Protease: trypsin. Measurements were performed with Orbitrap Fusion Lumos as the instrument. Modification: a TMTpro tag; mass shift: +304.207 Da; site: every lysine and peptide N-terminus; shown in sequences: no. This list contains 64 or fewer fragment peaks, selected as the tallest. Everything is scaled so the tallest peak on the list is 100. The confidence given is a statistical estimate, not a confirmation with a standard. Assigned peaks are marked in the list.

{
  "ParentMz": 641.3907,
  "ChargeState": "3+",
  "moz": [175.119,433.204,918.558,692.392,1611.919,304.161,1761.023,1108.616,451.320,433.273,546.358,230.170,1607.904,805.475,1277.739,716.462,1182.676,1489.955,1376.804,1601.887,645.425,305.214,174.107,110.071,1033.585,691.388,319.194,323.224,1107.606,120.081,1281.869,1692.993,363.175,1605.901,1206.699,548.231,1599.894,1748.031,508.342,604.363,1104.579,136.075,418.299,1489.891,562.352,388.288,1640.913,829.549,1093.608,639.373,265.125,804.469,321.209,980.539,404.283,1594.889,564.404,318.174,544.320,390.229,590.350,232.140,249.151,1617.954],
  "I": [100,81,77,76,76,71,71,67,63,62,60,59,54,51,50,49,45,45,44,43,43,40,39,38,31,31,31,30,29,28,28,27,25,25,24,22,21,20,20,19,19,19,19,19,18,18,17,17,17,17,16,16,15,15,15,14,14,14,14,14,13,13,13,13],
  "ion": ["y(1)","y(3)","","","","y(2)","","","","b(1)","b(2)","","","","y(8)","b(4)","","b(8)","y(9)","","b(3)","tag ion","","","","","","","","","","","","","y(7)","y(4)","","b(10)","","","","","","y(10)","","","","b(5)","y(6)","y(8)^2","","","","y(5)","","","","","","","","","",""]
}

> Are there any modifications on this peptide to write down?
The answer is no.

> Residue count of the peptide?
Residue count: 11.

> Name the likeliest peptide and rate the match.
QLVALLKDEER - 99%

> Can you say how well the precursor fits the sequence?
theoretical_mz=641.3904; error=+0.5 ppm.